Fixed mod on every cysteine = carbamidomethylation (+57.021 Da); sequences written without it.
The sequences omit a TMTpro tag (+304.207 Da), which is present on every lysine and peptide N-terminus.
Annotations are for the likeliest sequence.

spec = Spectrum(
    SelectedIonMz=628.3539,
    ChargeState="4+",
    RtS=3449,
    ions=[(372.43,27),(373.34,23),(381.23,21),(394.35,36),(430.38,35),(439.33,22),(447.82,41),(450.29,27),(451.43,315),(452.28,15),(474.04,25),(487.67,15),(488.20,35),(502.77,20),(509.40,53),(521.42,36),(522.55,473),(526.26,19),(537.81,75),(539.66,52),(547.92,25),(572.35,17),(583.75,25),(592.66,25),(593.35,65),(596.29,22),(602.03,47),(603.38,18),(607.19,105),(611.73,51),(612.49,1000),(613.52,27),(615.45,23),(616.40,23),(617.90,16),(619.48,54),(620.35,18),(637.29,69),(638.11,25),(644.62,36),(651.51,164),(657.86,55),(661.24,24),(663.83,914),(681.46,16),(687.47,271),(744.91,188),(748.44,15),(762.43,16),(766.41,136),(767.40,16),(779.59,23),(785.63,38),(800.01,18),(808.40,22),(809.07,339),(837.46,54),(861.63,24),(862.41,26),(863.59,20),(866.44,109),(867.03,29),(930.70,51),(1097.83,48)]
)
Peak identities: 451.43 [y1], 522.55 [y2], 651.51 [y3], 779.59 [y4], 644.62 [y9^2+], 612.49 [b5^2+], 744.91 [b8^2+], 809.07 [b9^2+], 930.70 [b11^2+], 866.44 [b10^2+ or b2], 452.28 [y1 iso1]
Top hit: KEDLEPPAQDQEAK
Estimated confidence: 99%
PTMs: only the fixed ones; Calculated mass: 2509.3846 Da; Explained intensity: 48%; Cleavages seen: 7 of 13; Protein's organism: Mus musculus; Order not fixed by the main ion series: K1-E5, P6-A8

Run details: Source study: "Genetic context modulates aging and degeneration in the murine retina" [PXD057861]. Organism: Mus musculus. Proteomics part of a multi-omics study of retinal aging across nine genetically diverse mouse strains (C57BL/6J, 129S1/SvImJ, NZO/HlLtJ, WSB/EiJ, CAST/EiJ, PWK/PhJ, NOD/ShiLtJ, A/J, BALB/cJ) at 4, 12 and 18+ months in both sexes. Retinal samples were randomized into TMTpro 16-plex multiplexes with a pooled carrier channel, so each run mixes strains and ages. Protein digestion was performed with trypsin. Measured on Orbitrap Eclipse (CID). Low-resolution MS/MS; allow 0.5 m/z on fragment masses.